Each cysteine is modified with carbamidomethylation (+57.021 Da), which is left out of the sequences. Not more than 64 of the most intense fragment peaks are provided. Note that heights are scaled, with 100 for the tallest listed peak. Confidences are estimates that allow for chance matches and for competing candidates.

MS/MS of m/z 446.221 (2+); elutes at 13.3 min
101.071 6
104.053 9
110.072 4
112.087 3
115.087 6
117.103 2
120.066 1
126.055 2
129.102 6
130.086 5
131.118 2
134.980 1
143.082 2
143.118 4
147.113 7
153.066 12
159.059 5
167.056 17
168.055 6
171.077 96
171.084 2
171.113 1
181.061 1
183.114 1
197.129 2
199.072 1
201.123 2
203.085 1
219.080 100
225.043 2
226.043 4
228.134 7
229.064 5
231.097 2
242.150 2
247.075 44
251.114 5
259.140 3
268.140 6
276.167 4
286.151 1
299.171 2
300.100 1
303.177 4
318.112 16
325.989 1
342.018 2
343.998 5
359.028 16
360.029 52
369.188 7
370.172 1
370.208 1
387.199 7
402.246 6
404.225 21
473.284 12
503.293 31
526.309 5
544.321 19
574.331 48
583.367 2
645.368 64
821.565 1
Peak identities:
120.066: y1 +T
276.167: y2 +R
404.225: y3 +Q
503.293: y4 +V
574.331: y5 +A
645.368: y6 +A
247.075: b2 +DM
318.112: b3 +A
259.140: y2-NH3
387.199: y3-NH3
229.064: b2-H2O
300.100: b3-H2O
219.080: a2
115.087: int AA-CO
143.082: int AA
143.118: int AV-CO
171.113: int AV
203.085: int MA
228.134: int VQ
242.150: int AAV
299.171: int AVQ
370.208: int AAVQ
101.071: immonium Q
104.053: immonium M
112.087: immonium R-NH3
Rank 1: DMAAVQRT [99%]
Mods: none
Molecular formula: C35H62N12O13S
Backbone bonds with an ion: 6 of 7
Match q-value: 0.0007
Termini: one end was not made by the enzyme
Residues the ladder does not order: D1-M2

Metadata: The sample was prepared from Mus musculus. Protein digestion was performed with trypsin. MS2 fragmentation method: HCD.